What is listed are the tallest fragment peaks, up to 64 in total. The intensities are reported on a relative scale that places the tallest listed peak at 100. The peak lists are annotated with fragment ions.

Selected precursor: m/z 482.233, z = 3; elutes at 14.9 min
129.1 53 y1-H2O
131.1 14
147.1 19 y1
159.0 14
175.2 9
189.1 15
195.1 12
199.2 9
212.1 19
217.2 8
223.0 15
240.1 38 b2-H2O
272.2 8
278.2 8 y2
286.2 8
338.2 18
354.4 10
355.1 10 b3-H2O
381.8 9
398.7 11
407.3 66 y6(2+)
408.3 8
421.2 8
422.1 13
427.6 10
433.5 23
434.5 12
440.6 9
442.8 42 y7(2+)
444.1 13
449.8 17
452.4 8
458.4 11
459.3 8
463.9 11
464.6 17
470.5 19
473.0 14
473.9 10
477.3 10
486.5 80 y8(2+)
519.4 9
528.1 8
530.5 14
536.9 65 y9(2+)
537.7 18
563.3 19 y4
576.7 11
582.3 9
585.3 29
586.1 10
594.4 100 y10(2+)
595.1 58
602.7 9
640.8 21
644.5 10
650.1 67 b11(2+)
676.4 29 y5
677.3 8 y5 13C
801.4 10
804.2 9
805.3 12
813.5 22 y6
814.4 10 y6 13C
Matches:
1. EQDTSAHLERMK | 0.99
Formula: C58H97N19O22S
Monoisotopic mass: 1443.6776 Da
Order taken from the database: E1-Q2, E9-R10

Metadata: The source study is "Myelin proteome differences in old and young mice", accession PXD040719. Organism of origin: Mus musculus. Sample conditions: strain: C57BL/6J; material: sciatic nerve myelin fraction (pooled nerves); extract: myelin isolated by sucrose gradient ultracentrifugation. Proteins were proteolysed with trypsin. Precursors were fragmented using HCD; instrument: Orbitrap Fusion Lumos. Fragment tolerance: 0.5 m/z.